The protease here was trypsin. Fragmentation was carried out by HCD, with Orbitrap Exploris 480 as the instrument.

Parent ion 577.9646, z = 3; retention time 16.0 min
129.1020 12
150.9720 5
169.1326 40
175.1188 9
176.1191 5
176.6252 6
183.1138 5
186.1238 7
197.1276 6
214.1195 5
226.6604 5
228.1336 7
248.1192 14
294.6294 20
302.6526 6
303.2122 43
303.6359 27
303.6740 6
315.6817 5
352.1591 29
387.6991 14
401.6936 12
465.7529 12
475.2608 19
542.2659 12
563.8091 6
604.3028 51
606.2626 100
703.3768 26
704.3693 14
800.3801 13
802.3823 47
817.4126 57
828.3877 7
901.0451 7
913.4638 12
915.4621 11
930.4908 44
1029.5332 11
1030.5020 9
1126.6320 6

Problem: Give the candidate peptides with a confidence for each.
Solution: RSM[Oxidation]SQPVLNVEGDKR (0.99)

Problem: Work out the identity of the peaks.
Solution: 606.2626 b5, 817.4126 y7, 604.3028 y5, 802.3823 b7, 930.4908 y8, 303.2122 y2, 169.1326 PV-CO internal, 352.1591 b6++, 303.6359 b5++, 703.3768 y6, 294.6294 b5-H2O++, 475.2608 y4, 800.3801 y7-NH3, 401.6936 b7++, 913.4638 y8-NH3, 542.2659 b5-CH4SO, 465.7529 y8++, 1029.5332 b9, 915.4621 b8, 175.1188 y1, 186.1238 NV-CO internal, 228.1336 LN internal, 1126.6320 y10, 302.6526 y5++, 563.8091 y10++, 197.1276 PV internal, 214.1195 NV internal

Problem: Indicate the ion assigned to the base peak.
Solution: Peak at m/z 606.2626, assigned b5: the first 5 residues (RSMSQ), charge 1+.

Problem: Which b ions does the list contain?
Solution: b5, b6, b7, b8 and b9.